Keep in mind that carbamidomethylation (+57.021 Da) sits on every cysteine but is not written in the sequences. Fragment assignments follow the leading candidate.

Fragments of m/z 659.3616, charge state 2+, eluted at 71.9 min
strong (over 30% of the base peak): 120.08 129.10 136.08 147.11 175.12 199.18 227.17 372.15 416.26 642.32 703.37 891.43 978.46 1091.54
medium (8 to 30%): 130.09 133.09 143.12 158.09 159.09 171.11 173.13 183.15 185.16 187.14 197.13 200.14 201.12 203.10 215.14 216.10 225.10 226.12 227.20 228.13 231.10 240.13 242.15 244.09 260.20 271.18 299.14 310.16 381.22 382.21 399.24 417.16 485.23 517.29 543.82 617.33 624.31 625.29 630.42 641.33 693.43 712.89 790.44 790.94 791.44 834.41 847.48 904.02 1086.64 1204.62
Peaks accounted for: {"978.46": "y8", "1091.54": "y9", "199.18": "a2", "175.12": "y1", "227.17": "b2", "891.43": "y7", "703.37": "y5", "517.29": "y4", "158.09": "y1-NH3", "159.09": "W immonium", "1204.62": "y10", "834.41": "y6"}
Proposed sequence: LLLSGMWGWVR [firm, 99%]
Modifications: none; Elemental formula: C63H96N16O13S; Theoretical neutral mass: 1316.7063 Da; Matched intensity: 37%; Bond coverage: 8 of 10; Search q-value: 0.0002; Organism: Drosophila melanogaster; Order not fixed by the main ion series: G8-V10

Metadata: The sample originates from Drosophila melanogaster. Sample details: material: ovary; genotype: transgenic Zucchini-TurboID; treatment: bait: Zucchini-TurboID; extract: streptavidin-enriched biotinylated peptides. Proteolysis: trypsin. For these measurements the instrument was Orbitrap Eclipse and fragmentation was done by HCD.